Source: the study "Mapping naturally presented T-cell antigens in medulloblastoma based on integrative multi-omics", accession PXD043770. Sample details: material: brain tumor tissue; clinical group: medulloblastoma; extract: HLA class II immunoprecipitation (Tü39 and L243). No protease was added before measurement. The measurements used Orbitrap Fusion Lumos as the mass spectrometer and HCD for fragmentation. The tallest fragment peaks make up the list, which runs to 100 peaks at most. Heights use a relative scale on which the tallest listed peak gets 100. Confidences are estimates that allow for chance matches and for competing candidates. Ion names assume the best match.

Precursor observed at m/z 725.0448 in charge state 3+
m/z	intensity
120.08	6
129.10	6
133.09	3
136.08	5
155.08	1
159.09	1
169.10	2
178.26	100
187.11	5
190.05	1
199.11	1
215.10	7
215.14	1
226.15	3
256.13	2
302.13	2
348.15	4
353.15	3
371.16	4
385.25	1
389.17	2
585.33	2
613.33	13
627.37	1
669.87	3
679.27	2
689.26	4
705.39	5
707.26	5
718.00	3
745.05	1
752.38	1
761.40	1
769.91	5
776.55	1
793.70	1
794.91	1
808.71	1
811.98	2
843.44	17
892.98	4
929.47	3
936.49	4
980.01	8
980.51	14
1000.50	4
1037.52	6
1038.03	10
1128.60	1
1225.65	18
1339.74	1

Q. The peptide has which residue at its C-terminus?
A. The residue is arginine (R).

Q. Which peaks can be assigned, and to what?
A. 385.25 (y3 +LPR); 585.33 (y5 +AE); 929.47 (y8 +SEQ); 1000.50 (y9 +A); 1128.60 (y10 +K); 1225.65 (y11 +P); 613.33 (y11^2); 669.87 (y12^2 +L); 705.39 (y13^2 +A); 769.91 (y14^2 +E); 843.44 (y15^2 +F); 892.98 (y16^2 +V); 936.49 (y17^2 +S); 980.01 (y18^2 +S); 1037.52 (y19^2 +D); 215.10 (b2 +VD); 302.13 (b3 +S); 389.17 (b4 +S); 761.40 (y14-17^2); 371.16 (b4-18); 187.11 (a2); 226.15 (internal-PK); 348.15 (internal-FEA); 120.08 (immonium F); 980.51 (y18^2 iso1); 1038.03 (y19^2 iso1)

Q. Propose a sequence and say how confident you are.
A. VDSSVFEALPKASEQAELPR, 99%